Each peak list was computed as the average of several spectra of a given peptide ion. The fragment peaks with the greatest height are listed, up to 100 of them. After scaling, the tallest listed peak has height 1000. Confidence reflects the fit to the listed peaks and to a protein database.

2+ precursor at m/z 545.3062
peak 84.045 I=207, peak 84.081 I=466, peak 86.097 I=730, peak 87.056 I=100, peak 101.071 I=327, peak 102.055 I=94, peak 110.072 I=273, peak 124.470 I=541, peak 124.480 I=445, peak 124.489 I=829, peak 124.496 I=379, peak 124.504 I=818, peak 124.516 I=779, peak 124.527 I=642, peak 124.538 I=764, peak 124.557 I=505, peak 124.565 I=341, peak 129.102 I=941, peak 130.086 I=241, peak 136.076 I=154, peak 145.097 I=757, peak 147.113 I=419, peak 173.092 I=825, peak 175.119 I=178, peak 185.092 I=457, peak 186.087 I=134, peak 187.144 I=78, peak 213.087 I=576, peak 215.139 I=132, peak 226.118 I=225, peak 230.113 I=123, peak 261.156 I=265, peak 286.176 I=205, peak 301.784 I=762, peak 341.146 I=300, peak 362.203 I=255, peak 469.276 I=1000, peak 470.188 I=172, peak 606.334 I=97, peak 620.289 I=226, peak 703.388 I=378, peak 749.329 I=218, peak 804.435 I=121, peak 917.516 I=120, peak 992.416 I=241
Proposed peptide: TALTPHPPQK (prob. 99%)
Modified residues: none
Chemical formula: C49H80N14O14
Calculated mass: 1088.5978 Da
Intensity explained: 40%
Cleavages seen: 6 of 9
Organism: Escherichia coli
Assignments: 84.045: Imm-Q-NH3 | 84.081: Imm-K-NH3 | 86.097: Imm-L/I | 101.071: Imm-Q | 110.072: Imm-H | 129.102: y(1)-H2O | 130.086: y(1)-NH3 | 145.097: a(2) | 147.113: y(1) | 173.092: b(2) | 286.176: b(3) | 469.276: y(4) | 606.334: y(5) | 703.388: y(6) | 804.435: y(7) | 917.516: y(8)

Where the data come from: The sample material stems from Escherichia coli. Peptide fragmentation: HCD.